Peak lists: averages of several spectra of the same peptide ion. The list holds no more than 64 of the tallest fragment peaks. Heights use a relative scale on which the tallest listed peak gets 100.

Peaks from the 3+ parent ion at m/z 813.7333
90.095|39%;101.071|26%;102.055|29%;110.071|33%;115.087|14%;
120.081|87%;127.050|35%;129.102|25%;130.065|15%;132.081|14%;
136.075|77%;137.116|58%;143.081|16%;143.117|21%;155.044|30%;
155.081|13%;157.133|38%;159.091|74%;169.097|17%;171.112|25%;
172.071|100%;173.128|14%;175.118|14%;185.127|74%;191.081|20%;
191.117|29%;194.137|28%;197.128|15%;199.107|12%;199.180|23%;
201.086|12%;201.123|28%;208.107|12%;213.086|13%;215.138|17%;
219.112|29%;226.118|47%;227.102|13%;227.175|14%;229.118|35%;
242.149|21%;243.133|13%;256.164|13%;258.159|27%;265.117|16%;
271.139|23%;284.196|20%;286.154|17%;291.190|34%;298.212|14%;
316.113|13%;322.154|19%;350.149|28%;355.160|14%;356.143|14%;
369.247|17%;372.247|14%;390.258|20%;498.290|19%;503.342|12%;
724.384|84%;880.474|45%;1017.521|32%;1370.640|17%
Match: AFLEFAAEDLGADYIATGHYVR(+10) [0.60]; alternatively GNSSTNESASFTFTGVVKAPFYK [0.10]
Different peptides fit this precursor.
Explained peaks, assuming the first: 102.055 = immonium E | 110.071 = immonium H | 120.081 = immonium F | 136.075 = immonium Y | 185.127 = y1+ | 191.117 = a2+ | 219.112 = b2+ | 242.149 = LGA internal | 284.196 = y2+ | 316.113 = AED internal | 724.384 = y6-H2O+

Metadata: organism=Escherichia coli. Precursor fragmentation: HCD.